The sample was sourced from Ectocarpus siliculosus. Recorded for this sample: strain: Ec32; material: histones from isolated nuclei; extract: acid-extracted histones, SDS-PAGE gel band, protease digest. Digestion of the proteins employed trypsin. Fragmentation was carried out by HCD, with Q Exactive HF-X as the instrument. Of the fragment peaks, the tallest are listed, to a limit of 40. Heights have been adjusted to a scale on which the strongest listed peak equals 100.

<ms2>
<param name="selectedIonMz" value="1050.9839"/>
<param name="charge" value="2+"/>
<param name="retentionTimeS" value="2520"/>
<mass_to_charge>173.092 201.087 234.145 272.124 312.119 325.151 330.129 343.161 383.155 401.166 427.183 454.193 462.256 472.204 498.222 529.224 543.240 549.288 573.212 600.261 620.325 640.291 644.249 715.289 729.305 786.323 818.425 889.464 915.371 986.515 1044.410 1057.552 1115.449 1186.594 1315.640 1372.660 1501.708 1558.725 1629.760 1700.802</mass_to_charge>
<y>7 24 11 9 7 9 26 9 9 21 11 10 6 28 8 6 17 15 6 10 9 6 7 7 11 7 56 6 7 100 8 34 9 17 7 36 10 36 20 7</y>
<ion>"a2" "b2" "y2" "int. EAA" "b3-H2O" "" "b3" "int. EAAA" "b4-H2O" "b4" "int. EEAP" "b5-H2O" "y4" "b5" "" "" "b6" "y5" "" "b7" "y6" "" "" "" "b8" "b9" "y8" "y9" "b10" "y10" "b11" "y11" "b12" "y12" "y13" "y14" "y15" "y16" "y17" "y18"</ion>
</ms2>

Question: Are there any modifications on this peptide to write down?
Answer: The answer is no.

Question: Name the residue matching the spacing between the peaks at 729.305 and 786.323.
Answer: Observed difference: 57.018. Matching residue: glycine (G). Residue mass: 57.021.

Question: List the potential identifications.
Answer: AEEAAAGEGEEAPAPTASDISK
Posterior probability: 0.99
Alternatives: -

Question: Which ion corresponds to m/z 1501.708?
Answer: The m/z 1501.708 peak is y15, meaning the last 15 residues (EGEEAPAPTASDISK), charge 1+.